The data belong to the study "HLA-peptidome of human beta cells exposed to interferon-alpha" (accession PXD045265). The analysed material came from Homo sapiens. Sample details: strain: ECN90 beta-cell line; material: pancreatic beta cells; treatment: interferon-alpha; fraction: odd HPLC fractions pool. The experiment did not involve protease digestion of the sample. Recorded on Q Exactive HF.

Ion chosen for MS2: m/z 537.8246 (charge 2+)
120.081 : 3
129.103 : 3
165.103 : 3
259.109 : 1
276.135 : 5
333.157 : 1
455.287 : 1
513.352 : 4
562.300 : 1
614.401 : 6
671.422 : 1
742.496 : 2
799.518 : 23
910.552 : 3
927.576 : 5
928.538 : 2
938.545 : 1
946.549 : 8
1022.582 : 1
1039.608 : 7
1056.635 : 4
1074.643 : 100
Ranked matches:
* FQGKTPLRK (confidence 99%)
Modified residues: none
Molecular formula: C49H83N15O12
Monoisotopic mass: 1073.6346 Da
Mass error: +0.1 ppm
Bond coverage: 6 of 8
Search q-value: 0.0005
Protein match: Targeting protein for Xklp2 (TPX2, Q9ULW0)
Location: 55-63
Protein's organism: Homo sapiens
Peak labels:
parent+: 1074.643
y7+: 799.518
y5+: 614.401
y8+: 927.576
b2+: 276.135
y4+: 513.352
y1-H2O+: 129.103
imm F: 120.081
y8-NH3+: 910.552
b8+: 928.538
y6+: 742.496
b5+: 562.300
b2-NH3+: 259.109
y8-H2O++: 455.287
b3+: 333.157